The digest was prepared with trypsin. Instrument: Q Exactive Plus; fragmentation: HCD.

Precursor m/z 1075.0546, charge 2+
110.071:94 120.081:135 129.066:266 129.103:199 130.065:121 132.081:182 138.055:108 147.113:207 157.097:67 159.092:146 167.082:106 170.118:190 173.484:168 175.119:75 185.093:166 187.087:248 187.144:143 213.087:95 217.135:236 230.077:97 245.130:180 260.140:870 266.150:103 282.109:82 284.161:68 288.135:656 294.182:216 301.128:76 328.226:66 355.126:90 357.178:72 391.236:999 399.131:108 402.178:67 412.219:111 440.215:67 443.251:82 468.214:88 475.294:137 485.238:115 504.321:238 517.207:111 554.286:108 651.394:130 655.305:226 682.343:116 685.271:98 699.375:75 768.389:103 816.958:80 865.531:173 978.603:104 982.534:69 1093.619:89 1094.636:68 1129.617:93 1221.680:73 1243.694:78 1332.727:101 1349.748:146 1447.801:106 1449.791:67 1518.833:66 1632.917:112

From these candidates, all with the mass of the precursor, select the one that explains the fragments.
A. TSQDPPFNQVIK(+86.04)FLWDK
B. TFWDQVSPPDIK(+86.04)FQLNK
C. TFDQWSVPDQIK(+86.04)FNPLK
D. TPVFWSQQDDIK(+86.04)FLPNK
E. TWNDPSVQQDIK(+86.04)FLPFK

(E)
Match counts for b and y ions: 1 for A, 1 for B, 1 for C, 1 for D and 15 for E.

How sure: strong, 90%
Labelled peaks: 120.08 imm F, 129.10 y1-H2O, 147.11 y1, 157.10 int(PS-CO), 159.09 imm W, 167.08 int(PS-H2O), 185.09 int(PS), 213.09 int(DP), 217.14 int(PF-CO), 230.08 int(ND), 245.13 int(PF), 260.14 a2, 266.15 int(PSV-H2O), 284.16 int(PSV), 288.14 b2, 294.18 y2, 301.13 int(WN), 328.23 int(IK(+86.04)), 357.18 int(QDI), 391.24 y3, 402.18 b3, 412.22 int(PSVQ), 443.25 int(DIK(+86.04)), 475.29 int(IK(+86.04)F), 485.24 int(QQDI), 504.32 y4, 517.21 b4, 651.39 y5, 655.31 int(PSVQQD), 816.96 y13 2+, 865.53 y6, 978.60 y7, 1093.62 y8, 1221.68 y9, 1332.73 y10-NH3, 1349.75 y10, 1518.83 y12-NH3, 1632.92 y13